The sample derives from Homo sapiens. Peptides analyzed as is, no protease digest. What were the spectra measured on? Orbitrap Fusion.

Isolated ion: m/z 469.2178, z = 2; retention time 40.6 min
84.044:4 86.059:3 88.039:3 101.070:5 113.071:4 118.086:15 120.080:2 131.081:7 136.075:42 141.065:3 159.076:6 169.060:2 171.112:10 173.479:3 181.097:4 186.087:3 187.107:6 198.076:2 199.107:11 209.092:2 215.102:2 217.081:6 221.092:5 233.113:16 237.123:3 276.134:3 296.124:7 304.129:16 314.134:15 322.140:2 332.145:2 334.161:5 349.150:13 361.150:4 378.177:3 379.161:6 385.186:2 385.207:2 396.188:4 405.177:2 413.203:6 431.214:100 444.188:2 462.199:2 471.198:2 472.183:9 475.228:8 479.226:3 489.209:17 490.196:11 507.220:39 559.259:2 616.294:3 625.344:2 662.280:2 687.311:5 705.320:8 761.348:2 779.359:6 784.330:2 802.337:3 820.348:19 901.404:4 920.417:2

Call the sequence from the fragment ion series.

The precursor appears at m/z 469.2178 with charge 2+; its neutral mass is 936.421 Da.

y ions in order from the C-terminus, measured from water plus a proton (19.018):
y1 118.086: +99.068 = V
y2 233.113: +115.027 = D
y3 334.161: +101.048 = T
y4 431.214: +97.053 = P
y6 616.294: +185.080 = a gap that fits A + N, or G + Q (order open)
y7 779.359: +163.065 = Y
From the last y ion to the whole peptide (MH+): 158.07 = a gap that fits A + S, or G + T (order open)

b fragments, read from the N-terminus, starting with one proton (1.007):
b2 159.076: +158.069 = a gap that fits A + S, or G + T (order open)
b3 322.140: +163.064 = Y
b4 379.161: +57.021 = G
b5 507.220: +128.059 = Q
b7 705.320: +198.100 = a gap that fits P + T (order open)
b8 820.348: +115.028 = D
From: last b ion; to: whole peptide (MH+ - H2O); difference: 99.07 = V

Result: [158.069]YGQPTDV, incomplete where a mass is shown.

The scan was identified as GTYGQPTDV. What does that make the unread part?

158.069: GT, 158.069 by calculation
Whole peptide: calculated 936.419 Da, measured 936.421.

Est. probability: 99%
What each peak is: y1 118.086, y2 233.113, y3 334.161, y4 431.214, y6 616.294, y7 779.359, b2 159.076, b3 322.140, b4 379.161, b5 507.220, b7 705.320, b8 820.348, y2-H2O 215.102, y4-H2O 413.203, y7-H2O 761.348, b2-H2O 141.065, b3-H2O 304.129, b4-H2O 361.150, b5-H2O 489.209, b5-NH3 490.196, b7-H2O 687.311, b8-H2O 802.337, a2 131.081, a5 479.226, internal PT-CO 171.112, internal PT-H2O 181.097, internal GQ 186.087, internal PT 199.107, internal TD 217.081, internal YG 221.092, internal PTD-H2O 296.124, internal PTD 314.134, internal YGQ 349.150, immonium Q-NH3 84.044, immonium D 88.039, immonium Q 101.070, immonium Y 136.075